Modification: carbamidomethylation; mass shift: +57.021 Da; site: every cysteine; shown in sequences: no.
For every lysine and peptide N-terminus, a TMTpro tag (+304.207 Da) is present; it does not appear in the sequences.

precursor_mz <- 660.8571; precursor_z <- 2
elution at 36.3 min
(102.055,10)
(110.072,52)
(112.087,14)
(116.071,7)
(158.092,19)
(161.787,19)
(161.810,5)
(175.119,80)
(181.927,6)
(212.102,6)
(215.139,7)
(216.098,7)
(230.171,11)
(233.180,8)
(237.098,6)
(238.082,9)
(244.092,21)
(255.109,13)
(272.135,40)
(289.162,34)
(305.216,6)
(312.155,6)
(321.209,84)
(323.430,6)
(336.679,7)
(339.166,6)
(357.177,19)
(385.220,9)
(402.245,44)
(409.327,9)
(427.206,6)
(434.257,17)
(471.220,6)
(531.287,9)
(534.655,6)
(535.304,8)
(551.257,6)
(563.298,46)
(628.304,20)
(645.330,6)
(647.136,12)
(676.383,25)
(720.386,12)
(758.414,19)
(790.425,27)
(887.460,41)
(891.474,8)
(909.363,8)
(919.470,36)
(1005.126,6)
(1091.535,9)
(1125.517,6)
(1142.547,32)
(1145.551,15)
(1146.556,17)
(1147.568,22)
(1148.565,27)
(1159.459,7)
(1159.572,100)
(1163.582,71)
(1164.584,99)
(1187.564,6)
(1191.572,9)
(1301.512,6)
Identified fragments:
y1+ +R 175.119
y2+ +N 289.162
y3+ +L 402.245
y4+ +E 531.287
y5+ +N 645.330
y6+ +I 758.414
y7+ +E 887.460
b1+ +E 434.257
b2+ +E 563.298
b3+ +I 676.383
b4+ +N 790.425
b5+ +E 919.470
y1-NH3+ 158.092
y2-NH3+ 272.135
y3-NH3+ 385.220
y5-NH3+ 628.304
a2+ 535.304
a5+ 891.474
internal-EIN-H2O 339.166
internal-EIN 357.177
internal-NELN 471.220
imm. E 102.055
imm. R-NH3 112.087
whole tag 305.216
Best hit: EEINELNR [secure, 99%]
PTMs: only the fixed ones; Chemical formula: C49[13C]7H94N14[15N]2O20; Calculated monoisotopic mass: 1319.7006 Da; Intensity explained: 42%; Bonds covered: 7 of 7; Stretches of unproven order: none

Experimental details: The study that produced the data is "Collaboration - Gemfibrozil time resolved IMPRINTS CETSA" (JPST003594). organism=Homo sapiens. The sample: strain: PC3; fraction: 18. Proteins were digested with trypsin. How were the spectra acquired? On Q Exactive, using HCD.